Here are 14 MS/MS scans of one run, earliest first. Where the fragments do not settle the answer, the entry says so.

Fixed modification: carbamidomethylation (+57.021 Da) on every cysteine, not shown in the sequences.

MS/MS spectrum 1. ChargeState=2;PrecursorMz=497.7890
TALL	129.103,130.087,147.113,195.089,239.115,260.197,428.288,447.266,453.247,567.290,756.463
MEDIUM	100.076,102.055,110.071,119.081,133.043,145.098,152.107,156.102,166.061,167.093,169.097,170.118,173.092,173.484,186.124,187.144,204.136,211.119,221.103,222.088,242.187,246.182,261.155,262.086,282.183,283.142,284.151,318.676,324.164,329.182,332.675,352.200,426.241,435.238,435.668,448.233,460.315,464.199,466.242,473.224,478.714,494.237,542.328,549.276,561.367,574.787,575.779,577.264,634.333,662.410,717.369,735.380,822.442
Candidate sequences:
* THK[hydroxyisobutyryl]NPALK [good]
Elemental formula: C44H75N13O13
Intensity explained: 66%
Protein's organism: Mus musculus
Annotation: 110.071 imm(H), 129.103 y1-18, 130.087 y1-17, 147.113 y1, 169.097 int(PA), 211.119 a2, 221.103 b2-18, 239.115 b2, 242.187 y2-18, 260.197 y2, 282.183 int(PAL), 283.142 int(NPA), 284.151 b4^2, 324.164 b5-17^2, 329.182 int(K[hydroxyisobutyryl]N), 332.675 b5^2, 352.200 int(HK[hydroxyisobutyryl]), 428.288 y4, 435.238 b3-18, 447.266 y7^2, 453.247 b3, 466.242 int(HK[hydroxyisobutyryl]N), 542.328 y5, 549.276 b4-18, 567.290 b4, 717.369 b6-18, 735.380 b6, 756.463 y6

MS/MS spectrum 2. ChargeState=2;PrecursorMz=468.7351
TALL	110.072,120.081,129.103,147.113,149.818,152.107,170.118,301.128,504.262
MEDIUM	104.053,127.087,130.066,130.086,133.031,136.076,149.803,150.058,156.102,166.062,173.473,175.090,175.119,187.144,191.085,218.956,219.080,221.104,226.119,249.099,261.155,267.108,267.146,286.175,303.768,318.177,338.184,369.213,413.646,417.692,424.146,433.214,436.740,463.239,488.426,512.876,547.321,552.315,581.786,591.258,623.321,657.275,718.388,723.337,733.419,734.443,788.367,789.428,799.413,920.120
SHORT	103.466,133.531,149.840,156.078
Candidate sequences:
* M[Oxidation]AK[hydroxyisobutyryl]WGNK [good]
Elemental formula: C41H65N11O12S
Intensity explained: 28%
Protein's organism: Mus musculus
Annotation: 104.053 imm(M), 129.103 y1-18, 130.086 y1-17, 147.113 y1, 191.085 a2, 219.080 b2, 261.155 y2, 318.177 y3, 369.213 b3-64, 433.214 b3, 504.262 y4, 718.388 y5, 789.428 y6

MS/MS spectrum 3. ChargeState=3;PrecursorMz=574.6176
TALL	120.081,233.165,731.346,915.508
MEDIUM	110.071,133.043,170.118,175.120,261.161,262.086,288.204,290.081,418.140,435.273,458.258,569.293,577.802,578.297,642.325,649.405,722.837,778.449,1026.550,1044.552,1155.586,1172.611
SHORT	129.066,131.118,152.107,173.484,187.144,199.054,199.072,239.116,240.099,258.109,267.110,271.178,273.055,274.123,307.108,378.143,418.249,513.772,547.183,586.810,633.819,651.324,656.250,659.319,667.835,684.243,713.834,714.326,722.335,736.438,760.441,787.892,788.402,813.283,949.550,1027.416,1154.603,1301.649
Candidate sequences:
* FICEQEHEK[hydroxyisobutyryl]FLR [good]
Elemental formula: C77H116N20O23S
Intensity explained: 87%
Protein's organism: Mus musculus
Annotation: 110.071 imm(H), 120.081 imm(F), 133.043 imm(C(cam)), 175.120 y1, 233.165 a2, 239.116 int(EH-28), 240.099 int(EQ-18), 258.109 int(EQ), 261.161 b2, 262.086 int(CE-28), 267.110 int(EH), 271.178 y2-17, 274.123 int(IC), 288.204 y2, 290.081 int(CE), 418.140 int(CEQ), 418.249 y3-17, 435.273 y3, 458.258 y6^2, 513.772 y7-18^2, 547.183 int(CEQE), 577.802 y8-18^2, 578.297 y8-17^2, 586.810 y8^2, 642.325 y9-18^2, 649.405 y4, 651.324 y9^2, 722.335 y10-18^2, 722.837 y10-17^2, 731.346 y10^2, 760.441 y5-18, 778.449 y5, 787.892 y11^2, 915.508 y6, 1026.550 y7-18, 1044.552 y7, 1154.603 y8-18, 1155.586 y8-17, 1172.611 y8, 1301.649 y9

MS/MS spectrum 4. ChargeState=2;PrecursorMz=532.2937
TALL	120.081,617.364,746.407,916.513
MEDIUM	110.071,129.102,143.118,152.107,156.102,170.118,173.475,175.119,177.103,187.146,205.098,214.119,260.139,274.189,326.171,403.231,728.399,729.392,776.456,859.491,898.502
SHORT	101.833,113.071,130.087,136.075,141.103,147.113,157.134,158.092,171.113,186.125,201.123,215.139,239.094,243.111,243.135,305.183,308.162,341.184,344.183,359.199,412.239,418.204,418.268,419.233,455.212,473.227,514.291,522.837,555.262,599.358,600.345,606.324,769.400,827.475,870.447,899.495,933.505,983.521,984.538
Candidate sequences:
* FGIEK[hydroxyisobutyryl]EVR [good]
Elemental formula: C48H78N12O15
Intensity explained: 72%
Protein's organism: Mus musculus
Annotation: 120.081 imm(F), 143.118 int(GI-28), 158.092 y1-17, 171.113 int(GI), 175.119 y1, 177.103 a2, 205.098 b2, 215.139 int(IE-28), 243.135 int(IE), 274.189 y2, 326.171 int(EK[hydroxyisobutyryl]-18), 344.183 int(EK[hydroxyisobutyryl]), 403.231 y3, 455.212 int(EK[hydroxyisobutyryl]E-18), 473.227 int(EK[hydroxyisobutyryl]E), 514.291 int(GIEK[hydroxyisobutyryl]), 599.358 y4-18, 617.364 y4, 728.399 y5-18, 746.407 y5, 859.491 y6, 898.502 y7-18, 899.495 y7-17, 916.513 y7

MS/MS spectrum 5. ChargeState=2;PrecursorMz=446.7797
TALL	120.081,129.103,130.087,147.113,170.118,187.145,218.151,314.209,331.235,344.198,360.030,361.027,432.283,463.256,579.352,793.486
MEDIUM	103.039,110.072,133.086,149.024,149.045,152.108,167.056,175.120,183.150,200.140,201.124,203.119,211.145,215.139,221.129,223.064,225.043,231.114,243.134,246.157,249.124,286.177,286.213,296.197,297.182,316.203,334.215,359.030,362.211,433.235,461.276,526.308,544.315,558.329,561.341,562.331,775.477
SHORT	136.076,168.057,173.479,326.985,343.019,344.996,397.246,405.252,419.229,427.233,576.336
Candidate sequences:
* VK[hydroxyisobutyryl]FTLAK [good]
Elemental formula: C43H73N9O11
Intensity explained: 54%
Protein's organism: Mus musculus
Annotation: 120.081 imm(F), 129.103 y1-18, 130.087 y1-17, 147.113 y1, 200.140 y2-18, 201.124 y2-17, 218.151 y2, 286.177 int(TLA), 286.213 a2, 296.197 b2-18, 297.182 b2-17, 314.209 b2, 331.235 y3, 344.198 int(FTL-18), 362.211 int(FTL), 397.246 y6^2, 432.283 y4, 461.276 b3, 463.256 int(K[hydroxyisobutyryl]FT), 544.315 b4-18, 561.341 y5-18, 562.331 b4, 579.352 y5, 775.477 y6-18, 793.486 y6

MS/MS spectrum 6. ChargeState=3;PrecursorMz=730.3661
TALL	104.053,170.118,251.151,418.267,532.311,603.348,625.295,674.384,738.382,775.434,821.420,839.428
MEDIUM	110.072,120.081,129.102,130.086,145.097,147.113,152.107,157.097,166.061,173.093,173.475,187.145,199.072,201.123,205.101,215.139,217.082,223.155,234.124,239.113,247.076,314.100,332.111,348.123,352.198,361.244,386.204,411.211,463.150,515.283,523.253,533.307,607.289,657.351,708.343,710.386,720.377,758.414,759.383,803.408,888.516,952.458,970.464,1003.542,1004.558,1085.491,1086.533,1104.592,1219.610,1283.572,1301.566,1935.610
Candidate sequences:
* LHTTGDLTMDTDLTAANGK[hydroxyisobutyryl]K [good]
Elemental formula: C91H153N25O35S
Intensity explained: 85%
Protein's organism: Mus musculus
Annotation: 104.053 imm(M), 110.072 imm(H), 129.102 y1-18, 130.086 y1-17, 145.097 int(TA-28), 147.113 y1, 173.093 int(TA), 187.145 int(LT-28), 199.072 int(DT-18), 201.123 y3-17^2, 215.139 int(LT), 217.082 int(DT), 223.155 a2, 239.113 int(HT), 247.076 int(MD), 251.151 b2, 314.100 int(DTD-18), 332.111 int(DTD), 348.123 int(TMD), 352.198 b3, 361.244 y2, 386.204 int(NGK[hydroxyisobutyryl]), 411.211 b8-18^2, 418.267 y3, 463.150 int(MDTD), 515.283 y4-17, 532.311 y4, 603.348 y5, 607.289 b6-18, 625.295 b6, 657.351 y6-17, 674.384 y6, 710.386 a7, 720.377 b7-18, 738.382 b7, 758.414 y7-17, 775.434 y7, 821.420 b8-18, 839.428 b8, 888.516 y8, 952.458 b9-18, 970.464 b9, 1003.542 y9, 1085.491 b10, 1104.592 y10, 1219.610 y11, 1283.572 b12-18, 1301.566 b12

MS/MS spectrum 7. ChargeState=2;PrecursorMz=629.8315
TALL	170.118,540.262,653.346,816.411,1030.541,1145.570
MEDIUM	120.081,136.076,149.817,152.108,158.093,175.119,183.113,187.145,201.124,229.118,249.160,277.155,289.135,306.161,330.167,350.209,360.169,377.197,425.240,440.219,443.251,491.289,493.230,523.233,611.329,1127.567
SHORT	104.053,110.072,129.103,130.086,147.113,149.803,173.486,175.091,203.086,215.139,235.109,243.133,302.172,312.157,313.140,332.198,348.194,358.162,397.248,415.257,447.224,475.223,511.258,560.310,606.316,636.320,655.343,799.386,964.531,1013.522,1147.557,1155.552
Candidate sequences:
* IDK[hydroxyisobutyryl]YLYAMR [good]
Elemental formula: C58H91N13O16S
Intensity explained: 71%
Protein's organism: Mus musculus
Annotation: 104.053 imm(M), 136.076 imm(Y), 158.093 y1-17, 175.091 int(AM-28), 175.119 y1, 201.124 a2, 203.086 int(AM), 229.118 b2, 235.109 int(YA), 249.160 int(YL-28), 277.155 int(YL), 289.135 y2-17, 302.172 int(DK[hydroxyisobutyryl]-28), 306.161 y2, 330.167 int(DK[hydroxyisobutyryl]), 348.194 int(LYA), 360.169 y3-17, 377.197 y3, 415.257 a3, 425.240 b3-18, 440.219 int(YLY), 443.251 b3, 491.289 int(K[hydroxyisobutyryl]YL), 493.230 int(DK[hydroxyisobutyryl]Y), 511.258 int(YLYA), 523.233 y4-17, 540.262 y4, 606.316 b4, 636.320 y5-17, 653.346 y5, 799.386 y6-17, 816.411 y6, 1013.522 y7-17, 1030.541 y7, 1127.567 y8-18, 1145.570 y8

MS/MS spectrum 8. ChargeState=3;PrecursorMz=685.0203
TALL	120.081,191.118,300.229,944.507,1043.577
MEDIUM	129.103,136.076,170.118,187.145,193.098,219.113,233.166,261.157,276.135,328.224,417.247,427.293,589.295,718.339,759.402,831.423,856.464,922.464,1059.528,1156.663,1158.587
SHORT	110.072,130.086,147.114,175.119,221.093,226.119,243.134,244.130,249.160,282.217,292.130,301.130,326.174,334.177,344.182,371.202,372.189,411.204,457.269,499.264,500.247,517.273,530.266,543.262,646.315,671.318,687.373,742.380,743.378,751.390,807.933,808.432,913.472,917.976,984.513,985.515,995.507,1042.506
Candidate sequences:
* FAGYIEK[hydroxyisobutyryl]VHYLEQQNK [good]
Elemental formula: C95H141N23O28
Intensity explained: 54%
Protein's organism: Mus musculus
Annotation: 110.072 imm(H), 120.081 imm(F), 129.103 y1-18, 130.086 y1-17, 136.076 imm(Y), 147.114 y1, 191.118 a2, 193.098 int(GY-28), 219.113 b2, 221.093 int(GY), 243.134 int(IE), 244.130 y2-17, 261.157 y2, 276.135 b3, 292.130 int(AGY), 301.130 int(HY), 326.174 int(EK[hydroxyisobutyryl]-18), 334.177 int(GYI), 344.182 int(EK[hydroxyisobutyryl]), 371.202 y6-18^2, 372.189 y3-17, 457.269 int(IEK[hydroxyisobutyryl]), 499.264 y4-18, 500.247 y4-17, 517.273 y4, 530.266 y8^2, 543.262 int(HYLE), 646.315 y5, 742.380 y6-17, 751.390 y11^2, 759.402 y6, 807.933 y12^2, 808.432 y12^2 iso1, 917.976 y14^2, 922.464 y7, 1042.506 y8-17, 1059.528 y8, 1158.587 y9

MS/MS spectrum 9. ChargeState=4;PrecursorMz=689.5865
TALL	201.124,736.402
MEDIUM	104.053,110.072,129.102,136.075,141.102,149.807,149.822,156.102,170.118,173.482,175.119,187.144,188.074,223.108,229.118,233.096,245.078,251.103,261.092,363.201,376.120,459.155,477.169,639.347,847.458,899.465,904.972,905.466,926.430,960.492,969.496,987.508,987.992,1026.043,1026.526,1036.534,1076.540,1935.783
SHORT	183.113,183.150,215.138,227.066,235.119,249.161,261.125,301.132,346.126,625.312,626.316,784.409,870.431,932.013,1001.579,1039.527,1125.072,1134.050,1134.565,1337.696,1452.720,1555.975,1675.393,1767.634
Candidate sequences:
* DIMEDTIEDKLDTK[Lactyl]HYPYISTR [good]
Elemental formula: C120H187N29O43S
Intensity explained: 68%
Protein's organism: Mus musculus
Annotation: 104.053 imm(M), 110.072 imm(H), 136.075 imm(Y), 175.119 y1, 187.144 int(TI-28), 201.124 a2, 215.138 int(TI), 227.066 int(ED-18), 229.118 b2, 233.096 int(ME-28), 245.078 int(ED), 261.092 int(ME), 261.125 int(YP), 301.132 int(HY), 346.126 int(EDT), 363.201 y3, 376.120 int(MED), 477.169 int(MEDT), 639.347 y5, 736.402 y6, 847.458 y13^2, 899.465 y7, 904.972 y14^2, 905.466 y14^2 iso1, 960.492 y15-18^2, 969.496 y15^2, 1026.043 y16^2, 1036.534 y8, 1076.540 y17^2, 1125.072 y18-18^2, 1134.050 y18^2, 1337.696 y10, 1452.720 y11

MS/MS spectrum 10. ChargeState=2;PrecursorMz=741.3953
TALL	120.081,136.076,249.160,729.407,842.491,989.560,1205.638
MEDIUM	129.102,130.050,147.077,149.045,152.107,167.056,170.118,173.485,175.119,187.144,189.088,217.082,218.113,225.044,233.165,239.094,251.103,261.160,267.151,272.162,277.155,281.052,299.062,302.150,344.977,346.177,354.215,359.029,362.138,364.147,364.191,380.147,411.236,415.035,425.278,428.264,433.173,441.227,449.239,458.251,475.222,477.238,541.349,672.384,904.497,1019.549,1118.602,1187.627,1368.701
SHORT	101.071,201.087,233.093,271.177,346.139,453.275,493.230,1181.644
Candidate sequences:
* LYSEFLGK[hydroxyisobutyryl]RPW [good]
Elemental formula: C72H104N16O18
Intensity explained: 72%
Annotation: 120.081 imm(F), 136.076 imm(Y), 189.088 int(SE-28), 217.082 int(SE), 233.093 int(YS-18), 233.165 int(FL-28), 249.160 a2, 251.103 int(YS), 261.160 int(FL), 272.162 int(GK[hydroxyisobutyryl]), 277.155 b2, 302.150 y2, 346.177 b3-18, 362.138 int(YSE-18), 364.191 b3, 380.147 int(YSE), 428.264 int(GK[hydroxyisobutyryl]R), 441.227 y3-17, 458.251 y3, 475.222 b4-18, 477.238 int(SEFL), 493.230 b4, 541.349 int(LGK[hydroxyisobutyryl]R), 672.384 y4, 729.407 y5, 842.491 y6, 989.560 y7, 1118.602 y8, 1187.627 y9-18, 1205.638 y9, 1368.701 y10

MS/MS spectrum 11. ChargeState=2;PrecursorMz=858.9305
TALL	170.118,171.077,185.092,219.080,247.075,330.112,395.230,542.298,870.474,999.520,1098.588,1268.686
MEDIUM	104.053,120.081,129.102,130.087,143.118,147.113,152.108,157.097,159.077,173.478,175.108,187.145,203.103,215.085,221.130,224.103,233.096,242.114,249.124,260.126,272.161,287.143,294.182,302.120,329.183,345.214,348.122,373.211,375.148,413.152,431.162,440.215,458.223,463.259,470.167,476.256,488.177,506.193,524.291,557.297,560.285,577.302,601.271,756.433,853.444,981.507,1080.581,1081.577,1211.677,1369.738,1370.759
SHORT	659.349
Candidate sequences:
* DMTTGIVENK[hydroxyisobutyryl]FTFK [good]
Elemental formula: C77H121N17O25S
Intensity explained: 81%
Protein's organism: Mus musculus
Annotation: 104.053 imm(M), 120.081 imm(F), 129.102 y1-18, 130.087 y1-17, 147.113 y1, 159.077 int(TG), 175.108 int(TT-28), 185.092 int(TT-18), 203.103 int(TT), 215.085 int(MT-18), 219.080 a2, 221.130 int(FT-28), 233.096 int(MT), 242.114 int(TTG-18), 247.075 b2, 249.124 int(FT), 260.126 int(TTG), 272.161 int(TGI), 294.182 y2, 329.183 int(NK[hydroxyisobutyryl]), 330.112 b3-18, 348.122 b3, 373.211 int(TTGI), 395.230 y3, 431.162 b4-18, 440.215 int(ENK[hydroxyisobutyryl]-18), 458.223 int(ENK[hydroxyisobutyryl]), 463.259 int(K[hydroxyisobutyryl]FT), 488.177 b5-18, 506.193 b5, 524.291 y4-18, 542.298 y4, 557.297 int(VENK[hydroxyisobutyryl]), 577.302 int(NK[hydroxyisobutyryl]FT), 601.271 b6-18, 756.433 y5, 853.444 y6-17, 870.474 y6, 981.507 y7-18, 999.520 y7, 1080.581 y8-18, 1081.577 y8-18 iso1, 1098.588 y8, 1211.677 y9, 1268.686 y10, 1369.738 y11

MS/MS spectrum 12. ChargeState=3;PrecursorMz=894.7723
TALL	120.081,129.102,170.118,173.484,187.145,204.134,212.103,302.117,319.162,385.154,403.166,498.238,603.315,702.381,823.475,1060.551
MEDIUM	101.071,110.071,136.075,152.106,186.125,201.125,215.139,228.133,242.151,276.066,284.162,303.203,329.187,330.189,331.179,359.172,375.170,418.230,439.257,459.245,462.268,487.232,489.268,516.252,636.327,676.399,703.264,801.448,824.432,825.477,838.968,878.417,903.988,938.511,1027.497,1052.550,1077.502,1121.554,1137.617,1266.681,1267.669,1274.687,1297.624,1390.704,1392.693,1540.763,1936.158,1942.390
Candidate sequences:
* GQCDLELINVCNENSLFK[hydroxyisobutyryl]SLSR [tentative]
Annotation: 101.071 imm(Q), 120.081 imm(F), 330.189 y5-17^2, 462.268 y4, 676.399 y5, 703.264 b6, 823.475 y6, 1137.617 y9, 1266.681 y10, 1540.763 y12

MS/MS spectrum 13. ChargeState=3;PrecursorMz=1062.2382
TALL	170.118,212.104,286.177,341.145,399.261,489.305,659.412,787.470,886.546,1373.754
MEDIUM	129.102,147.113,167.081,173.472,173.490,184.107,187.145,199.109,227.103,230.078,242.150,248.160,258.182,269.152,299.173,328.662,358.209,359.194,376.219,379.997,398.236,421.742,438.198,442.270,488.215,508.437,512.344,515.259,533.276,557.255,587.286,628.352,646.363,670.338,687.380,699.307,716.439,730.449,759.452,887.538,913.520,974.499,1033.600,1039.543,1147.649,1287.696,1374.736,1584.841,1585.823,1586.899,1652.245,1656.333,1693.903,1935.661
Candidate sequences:
* AK[hydroxyisobutyryl]LLGFGSALLDNVDPNPENFVGAGIIQTK [good]
Elemental formula: C144H230N36O45
Intensity explained: 72%
Protein's organism: Mus musculus
Annotation: 129.102 y1-18, 147.113 y1, 184.107 int(PN-28), 199.109 int(PE-28), 212.104 int(PN), 227.103 int(PE), 230.078 int(DN), 242.150 int(IQ), 248.160 y2, 258.182 a2, 269.152 b2-17, 286.177 b2, 299.173 int(GAGI), 341.145 int(NPE), 358.209 y3-18, 359.194 y3-17, 376.219 y3, 399.261 b3, 421.742 b8-18^2, 438.198 int(PNPE), 488.215 int(PENF), 489.305 y4, 512.344 b4, 587.286 int(PENFV), 628.352 b12-17^2, 659.412 y6, 687.380 y13^2, 699.307 int(PNPENF), 716.439 b6, 730.449 y7, 787.470 y8, 886.546 y9, 913.520 b9-18, 1033.600 y10, 1147.649 y11, 1373.754 y13, 1584.841 y15

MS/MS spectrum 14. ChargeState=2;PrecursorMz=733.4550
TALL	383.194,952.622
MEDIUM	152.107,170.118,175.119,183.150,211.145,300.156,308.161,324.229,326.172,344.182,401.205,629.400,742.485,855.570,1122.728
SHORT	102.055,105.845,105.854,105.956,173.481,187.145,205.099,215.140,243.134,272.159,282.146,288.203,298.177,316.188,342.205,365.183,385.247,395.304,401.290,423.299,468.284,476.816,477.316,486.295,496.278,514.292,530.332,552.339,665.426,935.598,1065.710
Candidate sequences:
* EK[hydroxyisobutyryl]GLPILVELLR [good]
Elemental formula: C68H120N16O19
Intensity explained: 82%
Annotation: 102.055 a1, 175.119 y1, 183.150 int(LP-28), 211.145 int(LP), 215.140 int(EL-28), 243.134 int(EL), 272.159 int(K[hydroxyisobutyryl]G), 288.203 y2, 316.188 a2, 324.229 int(LPI), 326.172 b2-18, 342.205 int(LVE), 344.182 b2, 383.194 b3-18, 385.247 int(K[hydroxyisobutyryl]GL), 401.205 b3, 401.290 y3, 423.299 int(PILV), 476.816 y8^2, 477.316 y8^2 iso1, 486.295 a4, 496.278 b4-18, 514.292 b4, 530.332 y4, 552.339 int(PILVE), 629.400 y5, 665.426 int(PILVEL), 742.485 y6, 855.570 y7, 935.598 y8-17, 952.622 y8, 1065.710 y9, 1122.728 y10

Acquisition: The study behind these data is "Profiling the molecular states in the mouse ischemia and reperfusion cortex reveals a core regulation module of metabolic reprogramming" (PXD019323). The analysed material came from Mus musculus. Brain tissue lysed in 8 M urea, reduced, alkylated, trypsin digested; lactylpeptides enriched with pan anti-lactyllysine antibody beads; nanoLC (EASY-nLC 1000, 15 cm C18) on Q Exactive Plus, DDA top 12. The digest was prepared with trypsin. Recorded with HCD fragmentation (instrument: Q Exactive Plus).